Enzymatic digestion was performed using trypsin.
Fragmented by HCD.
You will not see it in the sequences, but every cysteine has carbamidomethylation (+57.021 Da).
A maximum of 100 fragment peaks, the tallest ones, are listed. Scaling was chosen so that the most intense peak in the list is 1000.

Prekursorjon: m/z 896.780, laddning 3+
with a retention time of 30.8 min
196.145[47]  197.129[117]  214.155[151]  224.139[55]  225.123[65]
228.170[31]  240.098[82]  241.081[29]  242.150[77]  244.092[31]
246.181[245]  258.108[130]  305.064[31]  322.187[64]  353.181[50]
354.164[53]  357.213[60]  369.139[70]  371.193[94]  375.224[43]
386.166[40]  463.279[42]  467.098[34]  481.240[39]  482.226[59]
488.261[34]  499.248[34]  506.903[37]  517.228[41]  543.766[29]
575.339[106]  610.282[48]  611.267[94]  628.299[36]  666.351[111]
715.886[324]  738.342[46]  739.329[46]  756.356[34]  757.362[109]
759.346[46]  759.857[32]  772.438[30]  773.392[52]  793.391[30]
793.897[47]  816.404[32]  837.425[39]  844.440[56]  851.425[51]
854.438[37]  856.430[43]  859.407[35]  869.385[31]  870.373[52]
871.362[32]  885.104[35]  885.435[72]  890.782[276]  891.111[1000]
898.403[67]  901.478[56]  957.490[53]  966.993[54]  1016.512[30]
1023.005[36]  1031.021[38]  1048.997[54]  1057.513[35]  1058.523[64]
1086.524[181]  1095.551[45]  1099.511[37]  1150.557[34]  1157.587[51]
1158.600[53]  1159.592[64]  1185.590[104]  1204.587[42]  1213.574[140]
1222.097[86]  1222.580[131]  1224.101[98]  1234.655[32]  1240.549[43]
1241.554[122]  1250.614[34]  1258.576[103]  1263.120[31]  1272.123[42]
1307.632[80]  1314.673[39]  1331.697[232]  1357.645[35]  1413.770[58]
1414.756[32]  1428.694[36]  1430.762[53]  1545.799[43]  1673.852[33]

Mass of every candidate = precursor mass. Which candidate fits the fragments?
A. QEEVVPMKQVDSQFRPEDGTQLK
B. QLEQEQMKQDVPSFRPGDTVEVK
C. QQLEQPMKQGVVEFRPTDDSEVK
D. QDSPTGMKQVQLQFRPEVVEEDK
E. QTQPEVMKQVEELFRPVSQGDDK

B. Compare the matched b and y ions: 1 for A, 28 for B, 5 for C, 1 for D and 0 for E.

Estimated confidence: confident
Peak identities: 197.129 is internal VP, 214.155 is a2, 224.139 is b2-18, 225.123 is b2-17, 228.170 is y2-18, 240.098 is internal EQ-18, 242.150 is b2, 244.092 is internal QD, 246.181 is y2, 258.108 is internal EQ, 353.181 is b3-18, 354.164 is b3-17, 357.213 is y3-18, 371.193 is b3, 375.224 is y3, 386.166 is internal QEQ, 481.240 is b4-18, 482.226 is b4-17, 488.261 is internal PSFR, 499.248 is b4, 575.339 is y5, 610.282 is b5-18, 611.267 is b5-17, 628.299 is b5, 666.351 is y12^2, 715.886 is y13^2, 738.342 is b6-18, 739.329 is b6-17, 756.356 is b6, 773.392 is y14^2, 816.404 is y21^3, 837.425 is y15^2, 844.440 is y8, 869.385 is b7-18, 870.373 is b7-17, 890.782 is p-18^3, 891.111 is p-17^3, 901.478 is y16^2, 966.993 is y17^2, 1031.021 is y18^2, 1048.997 is b18-17^2, 1057.513 is b18^2, 1086.524 is y19-18^2, 1095.551 is y19^2, 1099.511 is b19-17^2, 1150.557 is y20-18^2, 1159.592 is y20^2, 1213.574 is b21-17^2, 1222.097 is b21^2, 1224.101 is y21^2, 1234.655 is y11, 1240.549 is b10-18, 1241.554 is b10-17, 1258.576 is b10, 1263.120 is b22-17^2, 1272.123 is y22-17^2, 1314.673 is y12-17, 1331.697 is y12, 1357.645 is b11, 1430.762 is y13, 1545.799 is y14, 1673.852 is y15